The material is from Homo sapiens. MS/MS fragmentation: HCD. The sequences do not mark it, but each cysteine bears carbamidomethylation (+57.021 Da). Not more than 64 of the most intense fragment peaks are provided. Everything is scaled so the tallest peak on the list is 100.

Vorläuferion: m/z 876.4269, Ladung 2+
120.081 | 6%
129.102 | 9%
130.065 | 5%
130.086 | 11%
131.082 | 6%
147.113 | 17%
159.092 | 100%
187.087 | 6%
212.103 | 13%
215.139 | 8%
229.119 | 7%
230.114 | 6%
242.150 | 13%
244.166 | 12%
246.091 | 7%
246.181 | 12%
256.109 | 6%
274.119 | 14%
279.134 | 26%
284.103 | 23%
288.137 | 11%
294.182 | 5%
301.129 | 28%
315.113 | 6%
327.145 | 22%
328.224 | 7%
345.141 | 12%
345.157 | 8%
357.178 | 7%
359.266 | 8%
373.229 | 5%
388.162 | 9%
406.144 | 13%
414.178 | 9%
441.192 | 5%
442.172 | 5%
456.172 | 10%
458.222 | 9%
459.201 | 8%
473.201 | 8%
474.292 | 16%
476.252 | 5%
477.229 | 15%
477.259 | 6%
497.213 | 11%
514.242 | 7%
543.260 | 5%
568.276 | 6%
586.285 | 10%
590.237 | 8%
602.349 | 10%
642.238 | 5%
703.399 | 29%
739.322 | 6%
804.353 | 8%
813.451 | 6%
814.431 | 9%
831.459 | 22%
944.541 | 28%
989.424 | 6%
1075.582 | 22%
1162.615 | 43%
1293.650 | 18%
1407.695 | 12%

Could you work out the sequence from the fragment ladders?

The 2+ precursor ion, m/z 876.4269, has neutral mass 1750.839 Da.

y series, C-terminal residue first, counted from water plus a proton (19.018):
y1 147.113: +128.095 = K
y2 246.181: +99.068 = V
y3 359.266: +113.085 = L/I
y4 474.292: +115.026 = D
y5 602.349: +128.057 = Q
y6 703.399: +101.050 = T
y7 831.459: +128.060 = Q
y8 944.541: +113.082 = L/I
y9 1075.582: +131.041 = M
y10 1162.615: +87.033 = S
y11 1293.650: +131.035 = M
y12 1407.695: +114.045 = N
Remaining mass between the last y ion and MH+: 344.15 = a stretch that the mass alone does not identify

b series, read from the N-terminus, starting from a proton (1.007):
b(n) 345.157: +344.150 = a stretch that the mass alone does not identify
b(n) 459.201: +114.044 = N
b(n) 590.237: +131.036 = M

Partial sequence: {344.150}NMSMLQTQDLVK. I and L are not distinguished.

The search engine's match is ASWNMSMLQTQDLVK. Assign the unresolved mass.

344.150 = ASW (calculated 344.148)
Whole peptide: calculated 1750.838 Da, measured 1750.839.

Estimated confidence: almost certain, 99%
Fragment annotation: y1-H2O (129.102), y1-NH3 (130.086), a2 (131.082), y1 (147.113), W immonium (159.092), internal-QT-H2O (212.103), internal-DL (229.119), internal-QT (230.114), internal-LQ (242.150), internal-NM (246.091), y2 (246.181), internal-SW-H2O (256.109), internal-SW (274.119), internal-WN (301.129), b3-H2O (327.145), internal-TQD (345.141), b3 (345.157), internal-QDL (357.178), y3 (359.266), internal-SWN (388.162), b4-H2O (441.192), b4-NH3 (442.172), internal-TQDL (458.222), b4 (459.201), internal-QTQD (473.201), y4 (474.292), b5 (590.237), y5 (602.349), y6 (703.399), y7-H2O (813.451), y7-NH3 (814.431), y7 (831.459), y8 (944.541), y9 (1075.582), y10 (1162.615), y11 (1293.650), y12 (1407.695)